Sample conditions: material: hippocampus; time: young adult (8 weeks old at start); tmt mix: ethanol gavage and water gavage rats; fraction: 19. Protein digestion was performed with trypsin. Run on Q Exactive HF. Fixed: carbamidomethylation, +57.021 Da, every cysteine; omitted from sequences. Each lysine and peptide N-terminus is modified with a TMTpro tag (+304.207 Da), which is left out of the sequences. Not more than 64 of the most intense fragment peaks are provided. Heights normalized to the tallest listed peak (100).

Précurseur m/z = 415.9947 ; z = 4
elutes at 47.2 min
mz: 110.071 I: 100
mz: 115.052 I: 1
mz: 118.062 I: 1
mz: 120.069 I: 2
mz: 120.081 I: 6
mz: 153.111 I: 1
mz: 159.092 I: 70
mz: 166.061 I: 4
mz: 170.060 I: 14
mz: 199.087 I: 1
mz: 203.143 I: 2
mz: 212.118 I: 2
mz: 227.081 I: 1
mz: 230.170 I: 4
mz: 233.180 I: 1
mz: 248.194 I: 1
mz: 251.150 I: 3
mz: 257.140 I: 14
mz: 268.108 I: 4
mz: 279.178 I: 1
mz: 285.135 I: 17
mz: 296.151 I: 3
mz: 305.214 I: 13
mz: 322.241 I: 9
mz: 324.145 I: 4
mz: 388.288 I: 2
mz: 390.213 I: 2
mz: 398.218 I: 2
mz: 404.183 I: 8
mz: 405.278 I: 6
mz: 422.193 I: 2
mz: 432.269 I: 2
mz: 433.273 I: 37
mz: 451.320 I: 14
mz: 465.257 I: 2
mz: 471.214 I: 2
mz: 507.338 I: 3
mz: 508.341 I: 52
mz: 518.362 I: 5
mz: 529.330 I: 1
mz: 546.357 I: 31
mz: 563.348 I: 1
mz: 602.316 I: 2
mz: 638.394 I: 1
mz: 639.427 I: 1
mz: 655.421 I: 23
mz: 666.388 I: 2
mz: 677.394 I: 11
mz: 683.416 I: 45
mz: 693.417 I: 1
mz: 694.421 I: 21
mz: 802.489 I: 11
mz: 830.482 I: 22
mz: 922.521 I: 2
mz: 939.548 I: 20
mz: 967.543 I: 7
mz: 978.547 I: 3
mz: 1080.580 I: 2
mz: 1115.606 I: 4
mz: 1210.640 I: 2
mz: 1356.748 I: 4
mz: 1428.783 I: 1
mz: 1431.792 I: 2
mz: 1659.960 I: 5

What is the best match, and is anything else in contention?
1) QLHFHWGK | very high, 99%

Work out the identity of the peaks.
immonium H (110.071), immonium F (120.081), immonium W (159.092), int(LH) (251.150), int(HF-CO) (257.140), int(HF) (285.135), int(HW-CO) (296.151), whole tag (305.214), int(HW) (324.145), int(LHF) (398.218), a(1)+ (405.278), int(HFH) (422.193), b(1)+ (433.273), y(1)+ (451.320), int(FHW) (471.214), y(2)+ (508.341), a(2)+ (518.362), b(2)-NH3+ (529.330), b(2)+ (546.357), a(3)+ (655.421), b(3)-NH3+ (666.388), y(3)-NH3+ (677.394), b(3)+ (683.416), y(3)+ (694.421), a(4)+ (802.489), b(4)+ (830.482), a(5)+ (939.548), b(5)+ (967.543), y(5)+ (978.547), y(6)+ (1115.606), b(7)+ (1210.640)

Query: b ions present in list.
b1, b2, b3, b4, b5 and b7.

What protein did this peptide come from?
Carbonic anhydrase (Car7, A0A8I6AD38), residues 161 to 168 (other genes whose proteins hold it: 1).

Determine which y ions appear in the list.
y1, y2, y3, y5 and y6.

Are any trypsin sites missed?
Zero missed sites.